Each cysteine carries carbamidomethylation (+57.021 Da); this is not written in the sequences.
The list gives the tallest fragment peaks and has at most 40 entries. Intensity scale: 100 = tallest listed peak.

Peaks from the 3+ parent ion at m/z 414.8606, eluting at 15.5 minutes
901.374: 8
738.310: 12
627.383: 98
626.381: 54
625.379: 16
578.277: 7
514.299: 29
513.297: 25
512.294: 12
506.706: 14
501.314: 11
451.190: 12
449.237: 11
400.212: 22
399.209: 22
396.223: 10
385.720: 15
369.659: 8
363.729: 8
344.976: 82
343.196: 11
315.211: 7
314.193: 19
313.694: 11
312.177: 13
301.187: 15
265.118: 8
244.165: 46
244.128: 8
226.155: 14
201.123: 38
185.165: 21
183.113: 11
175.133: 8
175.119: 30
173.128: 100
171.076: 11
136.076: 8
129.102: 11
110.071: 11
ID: VLEYCEHHR
ID confidence: confident
Modifications: only the fixed ones | Calculated monoisotopic mass: 1241.5611 Da | Mass error: -0.9 ppm | Matched intensity: 18% | Bonds covered: 6 of 8 | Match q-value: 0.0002 | Protein: E3 ubiquitin ligase complex SCF subunit (A0A0F7SP47) | Protein positions: 64-72 | Neutral mass: 1241.560 Da | Stretches of unproven order: V1-E3
Identified fragments: 110.071 = imm H | 136.076 = imm Y | 175.119 = y1 | 185.165 = a2 | 312.177 = y2 | 369.659 = y5++ | 449.237 = y3 | 451.190 = y6++ | 506.706 = y7-H2O++ | 578.277 = y4 | 738.310 = y5 | 901.374 = y6

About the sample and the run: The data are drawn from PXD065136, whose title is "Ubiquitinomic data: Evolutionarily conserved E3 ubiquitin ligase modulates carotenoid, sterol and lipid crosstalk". Organism: Phaffia rhodozyma. Recorded for this sample: strain: CBS 6938; genotype: wild type; material: cells; time: 12 h culture; extract: K-ε-GG ubiquitin remnant peptide enrichment. Digestion: trypsin. For these measurements the instrument was Q Exactive HF-X and fragmentation was done by HCD.